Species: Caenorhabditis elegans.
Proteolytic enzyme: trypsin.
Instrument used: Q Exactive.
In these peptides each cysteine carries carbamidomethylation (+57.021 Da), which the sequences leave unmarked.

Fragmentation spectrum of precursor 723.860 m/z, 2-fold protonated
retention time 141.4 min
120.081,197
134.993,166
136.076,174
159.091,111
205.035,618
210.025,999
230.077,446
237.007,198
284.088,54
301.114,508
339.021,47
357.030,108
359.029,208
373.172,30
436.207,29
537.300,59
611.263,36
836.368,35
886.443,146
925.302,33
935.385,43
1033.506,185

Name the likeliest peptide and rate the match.
NDALFWYNLYK, high, 99%

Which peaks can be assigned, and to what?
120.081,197 imm F
134.993,166 n/a
136.076,174 imm Y
159.091,111 imm W
205.035,618 n/a
210.025,999 n/a
230.077,446 b2
237.007,198 n/a
284.088,54 b3-17
301.114,508 b3
339.021,47 n/a
357.030,108 n/a
359.029,208 n/a
373.172,30 n/a
436.207,29 n/a
537.300,59 y4
611.263,36 internal-FWYN
836.368,35 n/a
886.443,146 y6
925.302,33 n/a
935.385,43 n/a
1033.506,185 y7

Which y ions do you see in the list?
y4, y6 and y7.